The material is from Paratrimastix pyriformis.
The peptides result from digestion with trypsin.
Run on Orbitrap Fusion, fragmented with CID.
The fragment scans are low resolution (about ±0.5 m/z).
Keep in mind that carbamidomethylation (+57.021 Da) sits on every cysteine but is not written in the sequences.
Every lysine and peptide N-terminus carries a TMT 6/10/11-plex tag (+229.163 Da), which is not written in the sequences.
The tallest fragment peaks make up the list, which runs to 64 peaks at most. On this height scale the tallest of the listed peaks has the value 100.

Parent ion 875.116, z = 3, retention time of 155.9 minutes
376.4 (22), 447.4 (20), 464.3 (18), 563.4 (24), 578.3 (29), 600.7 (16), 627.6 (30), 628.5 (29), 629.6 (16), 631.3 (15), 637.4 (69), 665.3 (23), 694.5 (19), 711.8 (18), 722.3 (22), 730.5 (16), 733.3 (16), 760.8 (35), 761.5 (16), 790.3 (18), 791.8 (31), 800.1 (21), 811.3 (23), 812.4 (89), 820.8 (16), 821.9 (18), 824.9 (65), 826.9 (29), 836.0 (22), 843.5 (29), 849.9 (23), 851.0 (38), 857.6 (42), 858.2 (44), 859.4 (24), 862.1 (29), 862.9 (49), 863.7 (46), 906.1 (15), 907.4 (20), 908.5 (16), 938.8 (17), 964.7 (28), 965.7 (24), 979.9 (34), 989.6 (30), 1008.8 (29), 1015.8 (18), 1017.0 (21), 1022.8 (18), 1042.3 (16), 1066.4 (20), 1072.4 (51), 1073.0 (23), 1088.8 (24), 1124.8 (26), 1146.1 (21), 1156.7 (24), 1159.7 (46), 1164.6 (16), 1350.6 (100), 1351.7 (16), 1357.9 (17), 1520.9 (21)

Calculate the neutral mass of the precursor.
2622.326 Da [(m/z − 1.00728) × 3].

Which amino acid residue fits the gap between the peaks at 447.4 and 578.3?
Gap of 130.9 observed, consistent with residue mass 131.0 for methionine (M).

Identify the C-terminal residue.
K (lysine).

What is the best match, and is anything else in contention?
{"DAIFDEMLADPNHLFSMAK": "firm"}

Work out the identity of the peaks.
376.4 -> y1; 447.4 -> y2; 578.3 -> y3; 665.3 -> y4; 812.4 -> y5; 637.4 -> y9²⁺; 730.5 -> y11²⁺; 760.8 -> y18³⁺; 1164.6 -> b8; 1350.6 -> b10; 849.9 -> b13²⁺; 979.9 -> b15²⁺; 1124.8 -> b18²⁺; 907.4 -> y6-H2O; 1351.7 -> b10 iso1

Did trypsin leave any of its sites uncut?
No missed cleavages.

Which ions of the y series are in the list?
y1, y2, y3, y4, y5, y9, y11 and y18.